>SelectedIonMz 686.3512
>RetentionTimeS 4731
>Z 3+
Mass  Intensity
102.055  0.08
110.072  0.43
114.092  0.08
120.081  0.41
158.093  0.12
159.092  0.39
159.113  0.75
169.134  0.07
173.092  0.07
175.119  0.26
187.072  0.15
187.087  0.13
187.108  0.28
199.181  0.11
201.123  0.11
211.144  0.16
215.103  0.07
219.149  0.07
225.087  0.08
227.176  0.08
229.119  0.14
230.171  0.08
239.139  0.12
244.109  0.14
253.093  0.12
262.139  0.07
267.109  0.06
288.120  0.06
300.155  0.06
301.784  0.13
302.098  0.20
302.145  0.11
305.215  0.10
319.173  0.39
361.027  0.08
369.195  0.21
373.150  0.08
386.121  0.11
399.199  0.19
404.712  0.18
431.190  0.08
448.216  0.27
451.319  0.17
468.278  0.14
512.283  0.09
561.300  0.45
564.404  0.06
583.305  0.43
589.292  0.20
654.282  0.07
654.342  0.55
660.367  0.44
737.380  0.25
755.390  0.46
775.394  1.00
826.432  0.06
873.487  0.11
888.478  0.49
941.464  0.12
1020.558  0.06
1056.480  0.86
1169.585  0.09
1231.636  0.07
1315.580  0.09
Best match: [TMTpro]-YDATADDLIDVIEGSR - high
Elemental formula: C82[13C]7H142N20[15N]2O33
Monoisotopic mass: 2056.0285 Da
Error: +1.6 ppm
Explained intensity: 60%
Bonds covered: 13 of 15
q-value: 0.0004
Protein's organism: Arabidopsis thaliana
Fragment matches: imm(E) at 102.055; y1-17 at 158.093; internal AT at 173.092; y1 at 175.119; internal DA at 187.072; internal DV-28 at 187.108; internal LI-28 at 199.181; internal DL-28 at 201.123; internal DV at 215.103; internal LI at 227.176; internal DL at 229.119; internal DAT at 288.120; internal IEG at 300.155; internal ADD at 302.098; y3-17 at 302.145; intact tag at 305.215; y3 at 319.173; y4-17 at 431.190; y4 at 448.216; b1 at 468.278; y5 at 561.300; b2 at 583.305; b3 at 654.342; y6 at 660.367; b4-18 at 737.380; b4 at 755.390; y7 at 775.394; b5 at 826.432; y8 at 888.478; b7 at 1056.480

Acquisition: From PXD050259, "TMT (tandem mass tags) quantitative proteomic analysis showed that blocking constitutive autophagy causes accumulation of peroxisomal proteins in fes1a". Source species: Arabidopsis thaliana. Recorded for this sample: material: seedlings; medium: MS solid medium. Digestion was done with trypsin. Which instrument and fragmentation? Q Exactive HF and HCD.